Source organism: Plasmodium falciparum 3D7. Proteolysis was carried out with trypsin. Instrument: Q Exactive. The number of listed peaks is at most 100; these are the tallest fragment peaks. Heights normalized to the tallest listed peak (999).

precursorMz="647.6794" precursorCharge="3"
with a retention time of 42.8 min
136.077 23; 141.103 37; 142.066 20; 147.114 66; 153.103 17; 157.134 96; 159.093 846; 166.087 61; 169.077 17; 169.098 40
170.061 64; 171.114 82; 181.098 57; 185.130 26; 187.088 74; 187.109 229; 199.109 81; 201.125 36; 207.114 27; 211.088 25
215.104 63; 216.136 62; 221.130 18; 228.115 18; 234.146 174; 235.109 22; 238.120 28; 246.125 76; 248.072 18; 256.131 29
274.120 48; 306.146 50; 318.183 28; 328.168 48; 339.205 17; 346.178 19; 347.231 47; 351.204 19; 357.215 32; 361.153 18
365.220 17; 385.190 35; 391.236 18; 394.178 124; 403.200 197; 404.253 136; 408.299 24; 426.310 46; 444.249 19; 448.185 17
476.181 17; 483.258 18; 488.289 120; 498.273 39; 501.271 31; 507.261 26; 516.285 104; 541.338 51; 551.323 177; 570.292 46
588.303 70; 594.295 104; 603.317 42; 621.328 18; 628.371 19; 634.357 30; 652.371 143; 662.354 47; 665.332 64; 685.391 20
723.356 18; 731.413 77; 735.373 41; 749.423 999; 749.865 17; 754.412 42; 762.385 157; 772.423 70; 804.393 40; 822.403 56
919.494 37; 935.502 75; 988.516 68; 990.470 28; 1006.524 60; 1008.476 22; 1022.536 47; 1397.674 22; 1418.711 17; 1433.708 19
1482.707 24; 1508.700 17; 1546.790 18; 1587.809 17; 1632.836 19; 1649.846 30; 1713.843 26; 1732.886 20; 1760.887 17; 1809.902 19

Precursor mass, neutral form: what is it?
From (m/z − 1.00728) × 3 we get 1940.016 Da.

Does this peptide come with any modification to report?
No, nothing to report.

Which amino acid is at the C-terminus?
Residue: lysine (K).

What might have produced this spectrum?
AIKLDSGSFSWPTFGISK (confidence 0.90)

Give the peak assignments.
y1+ at 147.11, y2+ at 234.15, y3+ at 347.23, y4+ at 404.25, y5+ at 551.32, y6+ at 652.37, y7+ at 749.42, y8+ at 935.50, y9+ at 1022.54, b2+ at 185.13, b4+ at 426.31, b5+ at 541.34, b6+ at 628.37, b7+ at 685.39, b8+ at 772.42, b9+ at 919.49, b10+ at 1006.52, y2-H2O+ at 216.14, y6-H2O+ at 634.36, y7-H2O+ at 731.41, b4-H2O+ at 408.30, b8-H2O+ at 754.41, b10-H2O+ at 988.52, a2+ at 157.13, internal GI at 171.11, internal PT-H2O at 181.10, internal PT at 199.11, internal IS at 201.13, internal SF-CO at 207.11, internal SF at 235.11, internal SW-CO at 246.13, internal SW at 274.12, internal TFG at 306.15, internal FGI at 318.18, internal PTF-H2O at 328.17, internal PTF at 346.18, internal KLD at 357.22, internal WPT at 385.19, internal PTFG at 403.20, internal KLDS at 444.25, internal PTFGI at 516.29, internal PTFGIS at 603.32, W immonium at 159.09